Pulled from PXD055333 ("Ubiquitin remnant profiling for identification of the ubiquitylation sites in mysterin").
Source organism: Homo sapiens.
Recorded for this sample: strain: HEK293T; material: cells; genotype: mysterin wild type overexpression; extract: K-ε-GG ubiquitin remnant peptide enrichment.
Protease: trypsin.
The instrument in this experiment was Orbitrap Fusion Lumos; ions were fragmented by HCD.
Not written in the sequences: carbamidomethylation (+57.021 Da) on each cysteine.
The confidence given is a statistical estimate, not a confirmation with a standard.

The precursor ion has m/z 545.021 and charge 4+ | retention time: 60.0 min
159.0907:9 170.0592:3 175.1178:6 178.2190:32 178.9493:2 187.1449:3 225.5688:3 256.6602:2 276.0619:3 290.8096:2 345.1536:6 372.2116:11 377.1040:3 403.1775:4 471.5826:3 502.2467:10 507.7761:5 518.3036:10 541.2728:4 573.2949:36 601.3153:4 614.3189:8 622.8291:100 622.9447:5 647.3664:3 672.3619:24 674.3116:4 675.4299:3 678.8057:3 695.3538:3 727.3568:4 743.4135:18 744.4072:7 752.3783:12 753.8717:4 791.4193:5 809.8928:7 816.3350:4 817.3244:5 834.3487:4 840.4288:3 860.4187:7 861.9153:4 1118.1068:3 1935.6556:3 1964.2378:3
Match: WGTLTDCVVMRDPQTK[GG]R, 99%
PTMs: a diglycine remnant of ubiquitin on K16; Elemental formula: C91H149N29O29S2; Calculated mass: 2176.0517 Da; Intensity explained: 73%; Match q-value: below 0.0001; Source protein: Heterogeneous nuclear ribonucleoprotein A3 (HNRNPA3, P51991); Protein positions: 58-74; Organism: Homo sapiens
Assigned peaks:
y1 175.1178
y3 518.3036
y5 743.4135
y5++ 372.2116
y7++ 507.7761
y8++ 573.2949
y9++ 622.8291
y10++ 672.3619
y11++ 752.3783
y12++ 809.8928
y13++ 860.4187
b3 345.1536
b6 674.3116
b7 834.3487
y6-H2O 840.4288
y9-NH3++ 614.3189
b5-H2O 541.2728
b7-H2O 816.3350
int(DC) 276.0619
int(MRD) 403.1775
int(VMRD) 502.2467
W immonium 159.0907